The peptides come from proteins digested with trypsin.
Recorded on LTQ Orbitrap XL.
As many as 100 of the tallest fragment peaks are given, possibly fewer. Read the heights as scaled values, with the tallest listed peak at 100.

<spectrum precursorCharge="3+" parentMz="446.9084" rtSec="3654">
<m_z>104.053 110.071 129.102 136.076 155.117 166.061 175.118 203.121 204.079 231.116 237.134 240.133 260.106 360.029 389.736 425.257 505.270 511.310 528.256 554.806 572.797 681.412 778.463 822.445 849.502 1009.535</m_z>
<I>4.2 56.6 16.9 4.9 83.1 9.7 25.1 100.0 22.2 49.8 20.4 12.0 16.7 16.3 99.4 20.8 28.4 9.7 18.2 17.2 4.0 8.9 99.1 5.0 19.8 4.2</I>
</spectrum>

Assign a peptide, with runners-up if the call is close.
VMVC(cam)APGLAHKR
Estimated probability: 0.99

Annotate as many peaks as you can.
104.053 imm. M, 110.071 imm. H, 175.118 y1, 203.121 a2, 231.116 b2, 260.106 VC(cam) internal, 389.736 y7²⁺, 425.257 y8²⁺, 505.270 y9²⁺, 511.310 y4, 554.806 y10²⁺, 681.412 y6, 778.463 y7, 849.502 y8, 1009.535 y9

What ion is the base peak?
m/z 203.121 is a2: the first 2 residues (VM), charge 1+, minus CO.

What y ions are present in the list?
y1, y4, y6, y7, y8, y9 and y10.

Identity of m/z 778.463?
Ion y7 is the peak at m/z 778.463: the last 7 residues (PGLAHKR), charge 1+.